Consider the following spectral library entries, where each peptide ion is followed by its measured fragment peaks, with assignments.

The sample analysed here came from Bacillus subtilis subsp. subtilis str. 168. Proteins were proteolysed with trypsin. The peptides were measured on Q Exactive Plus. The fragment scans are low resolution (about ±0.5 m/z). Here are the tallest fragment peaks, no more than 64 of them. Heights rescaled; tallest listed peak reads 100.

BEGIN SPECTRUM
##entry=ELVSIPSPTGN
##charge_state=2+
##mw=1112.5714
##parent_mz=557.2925
m/z	Intensität	Zuordnung
175.15	1
193.02	4
196.36	1
200.13	1
256.97	2
265.09	1
266.15	3
283.88	1
285.16	4
312.25	1
323.92	1
342.28	2
347.47	2
371.11	1
387.77	3
388.41	11	y4
411.27	4	b4-H2O
425.10	12
428.55	2
429.24	2	b4
441.04	2
442.55	2
443.31	8
470.07	4
500.42	72
506.27	4
512.88	4
514.26	7	a5
521.31	3
524.12	72	b5-H2O
526.01	5
572.33	100	y6
637.46	1
639.27	2
685.60	5
708.25	2	b7-H2O
711.30	6
712.40	2
726.32	9	b7
737.70	1
772.35	12	y8
810.54	8
836.49	1
868.62	1
885.33	2
924.39	5	b9
970.64	1
981.46	1
END SPECTRUM
Assignment confidence: 0.98